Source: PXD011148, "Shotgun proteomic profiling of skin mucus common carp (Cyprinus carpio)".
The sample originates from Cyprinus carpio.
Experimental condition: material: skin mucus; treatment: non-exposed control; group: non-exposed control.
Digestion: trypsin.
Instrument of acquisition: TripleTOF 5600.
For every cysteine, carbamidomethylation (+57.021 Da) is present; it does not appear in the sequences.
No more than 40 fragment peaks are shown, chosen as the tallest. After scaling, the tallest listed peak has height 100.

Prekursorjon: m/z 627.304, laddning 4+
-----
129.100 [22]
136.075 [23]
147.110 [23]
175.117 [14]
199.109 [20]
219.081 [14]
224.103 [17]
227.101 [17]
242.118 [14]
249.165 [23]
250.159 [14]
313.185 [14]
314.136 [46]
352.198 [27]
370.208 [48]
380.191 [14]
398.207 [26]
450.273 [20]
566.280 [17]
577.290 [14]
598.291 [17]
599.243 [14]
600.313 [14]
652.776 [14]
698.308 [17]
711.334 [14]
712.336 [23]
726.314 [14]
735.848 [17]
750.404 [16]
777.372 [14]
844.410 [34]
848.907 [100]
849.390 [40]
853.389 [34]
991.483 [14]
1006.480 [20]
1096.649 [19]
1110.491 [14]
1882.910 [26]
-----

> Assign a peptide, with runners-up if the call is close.
GPSGVPESVPEGRHEFPCHGFVK
Estimated probability: 99%

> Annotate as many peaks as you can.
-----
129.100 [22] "unknown"
136.075 [23] "unknown"
147.110 [23] "y1"
175.117 [14] "unknown"
199.109 [20] "unknown"
219.081 [14] "unknown"
224.103 [17] "b3-H2O"
227.101 [17] "unknown"
242.118 [14] "b3"
249.165 [23] "unknown"
250.159 [14] "unknown"
313.185 [14] "unknown"
314.136 [46] "int(PES)"
352.198 [27] "unknown"
370.208 [48] "a5"
380.191 [14] "b5-H2O"
398.207 [26] "b5"
450.273 [20] "y4"
566.280 [17] "y14+++"
577.290 [14] "int(PEGRH)"
598.291 [17] "unknown"
599.243 [14] "int(PCHGF)"
600.313 [14] "unknown"
652.776 [14] "unknown"
698.308 [17] "int(PCHGFV)"
711.334 [14] "b8"
712.336 [23] "unknown"
726.314 [14] "unknown"
735.848 [17] "y12++"
750.404 [16] "unknown"
777.372 [14] "unknown"
844.410 [34] "y7"
848.907 [100] "y14++"
849.390 [40] "unknown"
853.389 [34] "unknown"
991.483 [14] "y8"
1006.480 [20] "y17++"
1096.649 [19] "unknown"
1110.491 [14] "unknown"
1882.910 [26] "y16"
-----

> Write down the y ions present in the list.
y1, y4, y7, y8, y12, y14, y16 and y17.